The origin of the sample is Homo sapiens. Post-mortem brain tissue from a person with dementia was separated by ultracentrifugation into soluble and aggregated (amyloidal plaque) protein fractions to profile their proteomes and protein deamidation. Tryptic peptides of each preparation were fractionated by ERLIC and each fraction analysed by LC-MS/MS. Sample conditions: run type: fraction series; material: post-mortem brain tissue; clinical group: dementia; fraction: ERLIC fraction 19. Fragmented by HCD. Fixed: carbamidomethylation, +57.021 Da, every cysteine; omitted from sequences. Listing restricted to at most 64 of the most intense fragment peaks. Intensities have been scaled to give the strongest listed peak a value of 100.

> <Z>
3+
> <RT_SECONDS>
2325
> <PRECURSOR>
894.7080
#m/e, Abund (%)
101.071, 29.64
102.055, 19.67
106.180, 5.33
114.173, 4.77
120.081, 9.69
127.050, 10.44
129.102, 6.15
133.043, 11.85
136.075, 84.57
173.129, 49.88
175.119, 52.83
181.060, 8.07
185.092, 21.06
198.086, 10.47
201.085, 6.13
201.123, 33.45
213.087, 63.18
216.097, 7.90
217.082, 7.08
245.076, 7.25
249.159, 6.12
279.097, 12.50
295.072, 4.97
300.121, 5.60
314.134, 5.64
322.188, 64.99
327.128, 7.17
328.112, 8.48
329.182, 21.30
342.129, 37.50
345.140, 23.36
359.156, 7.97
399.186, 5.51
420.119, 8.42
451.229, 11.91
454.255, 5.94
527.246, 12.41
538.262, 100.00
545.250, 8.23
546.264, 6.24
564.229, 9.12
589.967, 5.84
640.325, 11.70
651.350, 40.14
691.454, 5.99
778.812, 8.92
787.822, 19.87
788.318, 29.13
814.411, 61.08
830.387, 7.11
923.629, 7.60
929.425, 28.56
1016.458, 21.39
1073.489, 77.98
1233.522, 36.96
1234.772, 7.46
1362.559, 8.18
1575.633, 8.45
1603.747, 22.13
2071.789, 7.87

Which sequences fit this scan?
TVQSELGDYDPDECGSDYISEFR (0.99)

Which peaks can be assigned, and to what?
175.12  y1
322.19  y2
451.23  y3
538.26  y4
651.35  y5
814.41  y6
929.43  y7
1016.46  y8
1073.49  y9
1233.52  y10
1362.56  y11
787.82  y13^2
201.12  b2
329.18  b3
545.25  b5
830.39  b8
778.81  y13-18^2
399.19  b4-17
527.25  b5-18
640.33  b6-18
173.13  a2
185.09  DP-28 internal
198.09  QS-18 internal
213.09  DP internal
216.10  QS internal
217.08  SE internal
245.08  DE internal
279.10  DY internal
327.13  QSE-18 internal
328.11  DPD internal
342.13  PDE internal
345.14  QSE internal
420.12  CGSD internal
101.07  immonium Q
102.06  immonium E
120.08  immonium F
133.04  immonium C(cam)
136.08  immonium Y
788.32  y13^2 M+1